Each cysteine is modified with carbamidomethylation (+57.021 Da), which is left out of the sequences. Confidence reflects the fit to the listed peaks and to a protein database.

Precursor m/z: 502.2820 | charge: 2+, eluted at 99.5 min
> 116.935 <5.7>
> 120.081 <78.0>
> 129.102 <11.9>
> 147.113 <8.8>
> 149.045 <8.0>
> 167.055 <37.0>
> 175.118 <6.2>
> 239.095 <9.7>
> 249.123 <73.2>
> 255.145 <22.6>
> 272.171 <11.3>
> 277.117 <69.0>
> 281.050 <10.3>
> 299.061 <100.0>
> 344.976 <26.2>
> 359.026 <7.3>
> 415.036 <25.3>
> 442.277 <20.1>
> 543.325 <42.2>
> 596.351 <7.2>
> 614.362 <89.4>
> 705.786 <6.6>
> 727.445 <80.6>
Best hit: FEIATGIPR - 99%
PTMs: none | Chemical formula: C46H74N12O13 | Calculated monoisotopic mass: 1002.5498 Da | Error: -0.4 ppm | Intensity explained: 66% | Protein match: 2,3-bisphosphoglycerate-dependent phosphoglycerate mutase (gpmA, B9L9H5) | Observed mass: 1002.549 Da | Residues whose order the peaks leave open: F1-E2, G6-I7
Peak labels:
m/z 614.362: y6
m/z 727.445: y7
m/z 120.081: immonium F
m/z 249.123: a2
m/z 277.117: b2
m/z 543.325: y5
m/z 255.145: y2-NH3
m/z 442.277: y4
m/z 272.171: y2
m/z 596.351: y6-H2O
m/z 175.118: y1

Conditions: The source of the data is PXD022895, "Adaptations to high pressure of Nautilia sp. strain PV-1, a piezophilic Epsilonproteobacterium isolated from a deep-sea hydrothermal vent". Sample organism: Nautilia sp. PV-1. The study examines how hydrostatic pressure affects protein expression in a piezophilic, thermophilic, chemolithoautotrophic deep-sea vent bacterium. Cells were grown in a high-pressure continuous culture at high pressure (20 MPa) and low pressure, and in low-pressure batch culture, and compared by label-free spectral-counting proteomics with two biological and two technical replicates. Recorded for this sample: strain: PV-1; material: cells; genome: NZ_CP026530. The protease here was trypsin. Acquired on Q Exactive HF.